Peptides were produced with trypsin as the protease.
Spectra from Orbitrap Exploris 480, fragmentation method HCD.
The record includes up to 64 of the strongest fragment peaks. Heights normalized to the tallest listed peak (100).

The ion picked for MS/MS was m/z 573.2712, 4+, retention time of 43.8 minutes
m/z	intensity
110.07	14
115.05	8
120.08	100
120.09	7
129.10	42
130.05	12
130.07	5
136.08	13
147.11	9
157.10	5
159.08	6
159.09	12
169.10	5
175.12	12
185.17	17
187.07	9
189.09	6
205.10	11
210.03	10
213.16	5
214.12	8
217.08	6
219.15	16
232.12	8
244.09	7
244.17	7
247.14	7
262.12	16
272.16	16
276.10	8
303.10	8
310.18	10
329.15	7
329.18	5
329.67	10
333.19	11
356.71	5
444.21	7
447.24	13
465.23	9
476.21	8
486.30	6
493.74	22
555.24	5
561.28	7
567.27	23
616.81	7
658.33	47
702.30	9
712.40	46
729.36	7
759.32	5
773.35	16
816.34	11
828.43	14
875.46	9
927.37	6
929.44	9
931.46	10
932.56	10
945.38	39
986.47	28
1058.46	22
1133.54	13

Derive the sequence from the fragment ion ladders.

At charge 4+, a precursor m/z of 573.2712 gives a neutral mass of 2289.056 Da.

y series, read from the C-terminus, beginning at water plus a proton (19.018):
y1 147.11: +128.09 = K
y2 310.18: +163.07 = Y
y3 447.24: +137.06 = H
y4 561.28: +114.04 = N
y5 658.33: +97.05 = P
y6 773.35: +115.02 = D
y ion 929.44: +156.09 = a gap (could be R, or G + V, in either order)
y ion 986.47: +57.03 = G
y ion 1133.54: +147.07 = F
Step from the last y ion to MH+: 1156.52 = an unassigned stretch

Here is the b series, read from the N-terminus and starting from a proton (1.007):
b ion 329.18: +328.17 = an unassigned stretch
b ion 444.21: +115.03 = D
b ion 702.30: +258.09 = maybe E + E
b ion 759.32: +57.02 = G
b ion 816.34: +57.02 = G
b ion 945.38: +129.04 = E
b ion 1058.46: +113.08 = L/I

Joining the ladders at b 1058.46 and y 1133.54: 99.07 = V

These singly charged ions give only part of the sequence: {328.17}D{258.09}GGELVFG{156.09}DPNHYK. Read L as L or I.

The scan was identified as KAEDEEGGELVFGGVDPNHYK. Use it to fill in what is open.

- KAE: calculated 328.175, observed 328.17
- EE: calculated 258.085, observed 258.09
- GV: calculated 156.090, observed 156.09
Calculated mass 2289.055 Da; observed 2289.056 Da.

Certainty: secure, 99%
Interpreted peaks: imm. H 110.07; internal-GG 115.05; imm. F 120.08; y1-H2O 129.10; imm. Y 136.08; y1 147.11; internal-GV 157.10; internal-EG-CO 159.08; internal-LV-CO 185.17; internal-EG 187.07; internal-FG 205.10; internal-LV 213.16; internal-GGV 214.12; internal-VF-CO 219.15; internal-EGG 244.09; internal-VF 247.14; internal-FGG 262.12; y2 310.18; internal-GGVD 329.15; b3 329.18; y5²⁺ 329.67; b4 444.21; y3 447.24; y8²⁺ 465.23; y9²⁺ 493.74; b5-H2O 555.24; y4 561.28; y10²⁺ 567.27; y11²⁺ 616.81; y5 658.33; b6 702.30; y13-NH3²⁺ 729.36; b7 759.32; y6 773.35; b8 816.34; b9-H2O 927.37; y8 929.44; b9 945.38; y9 986.47; b10 1058.46; y10 1133.54